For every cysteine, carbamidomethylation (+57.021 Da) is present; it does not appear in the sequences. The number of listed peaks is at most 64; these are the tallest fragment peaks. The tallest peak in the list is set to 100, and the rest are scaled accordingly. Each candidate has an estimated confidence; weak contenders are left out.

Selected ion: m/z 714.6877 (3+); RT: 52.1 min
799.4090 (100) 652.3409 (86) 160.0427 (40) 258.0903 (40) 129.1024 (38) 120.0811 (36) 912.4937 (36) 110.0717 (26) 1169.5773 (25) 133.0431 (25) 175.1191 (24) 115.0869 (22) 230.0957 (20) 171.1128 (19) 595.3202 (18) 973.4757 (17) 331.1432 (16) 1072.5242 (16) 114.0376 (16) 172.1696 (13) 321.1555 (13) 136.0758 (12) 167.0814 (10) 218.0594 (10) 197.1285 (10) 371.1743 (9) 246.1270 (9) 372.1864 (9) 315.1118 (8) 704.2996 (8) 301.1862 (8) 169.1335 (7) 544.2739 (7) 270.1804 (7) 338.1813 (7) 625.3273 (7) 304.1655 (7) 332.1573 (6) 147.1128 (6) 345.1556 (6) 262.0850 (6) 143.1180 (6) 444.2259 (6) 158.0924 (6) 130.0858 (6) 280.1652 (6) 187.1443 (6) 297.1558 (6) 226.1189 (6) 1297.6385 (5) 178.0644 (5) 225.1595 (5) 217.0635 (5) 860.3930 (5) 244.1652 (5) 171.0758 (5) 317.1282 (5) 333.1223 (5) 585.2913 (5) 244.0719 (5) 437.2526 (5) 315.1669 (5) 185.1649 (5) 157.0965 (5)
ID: IGVCTAKDGAPCIFGGTVYR - high
Mods: only the fixed ones; Molecular formula: C93H148N26O28S2; Precursor error: +0.7 ppm; Share of listed intensity explained: 68%; Backbone bonds with an ion: 12 of 19; Protein match: CCN family member 2 (CCN2, P29279); Protein positions: 92-111
Interpreted peaks:
799.4090 (100)[y7] 652.3409 (86)[y6] 160.0427 (40)[unknown] 258.0903 (40)[PC internal] 129.1024 (38)[GV-CO internal] 120.0811 (36)[immonium F] 912.4937 (36)[y8] 110.0717 (26)[unknown] 1169.5773 (25)[y10] 133.0431 (25)[immonium C(cam)] 175.1191 (24)[y1] 115.0869 (22)[unknown] 230.0957 (20)[PC-CO internal] 171.1128 (19)[b2] 595.3202 (18)[y5] 973.4757 (17)[b10] 331.1432 (16)[unknown] 1072.5242 (16)[y9] 114.0376 (16)[unknown] 172.1696 (13)[unknown] 321.1555 (13)[y2-NH3] 136.0758 (12)[immonium Y] 167.0814 (10)[unknown] 218.0594 (10)[unknown] 197.1285 (10)[unknown] 371.1743 (9)[PCI internal] 246.1270 (9)[unknown] 372.1864 (9)[AKDG internal] 315.1118 (8)[CTA-H2O internal] 704.2996 (8)[unknown] 301.1862 (8)[TAK internal] 169.1335 (7)[unknown] 544.2739 (7)[unknown] 270.1804 (7)[b3] 338.1813 (7)[y2] 625.3273 (7)[unknown] 304.1655 (7)[unknown] 332.1573 (6)[unknown] 147.1128 (6)[unknown] 345.1556 (6)[unknown] 262.0850 (6)[CT internal] 143.1180 (6)[a2] 444.2259 (6)[unknown] 158.0924 (6)[y1-NH3] 130.0858 (6)[unknown] 280.1652 (6)[unknown] 187.1443 (6)[unknown] 297.1558 (6)[unknown] 226.1189 (6)[GAP internal] 1297.6385 (5)[y12] 178.0644 (5)[unknown] 225.1595 (5)[unknown] 217.0635 (5)[unknown] 860.3930 (5)[unknown] 244.1652 (5)[unknown] 171.0758 (5)[unknown] 317.1282 (5)[GVC internal] 333.1223 (5)[CTA internal] 585.2913 (5)[y10++] 244.0719 (5)[unknown] 437.2526 (5)[y3] 315.1669 (5)[AKD internal] 185.1649 (5)[unknown] 157.0965 (5)[GV internal]

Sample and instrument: This one is from Homo sapiens. Recorded for this sample: strain: HUVEC (primary human umbilical vein endothelial cells); material: cell culture supernatant (secretome); treatment: interleukin-1 beta; method: shotgun LC-MS/MS, Q Exactive. Proteolysis: trypsin. Ions fragmented via HCD.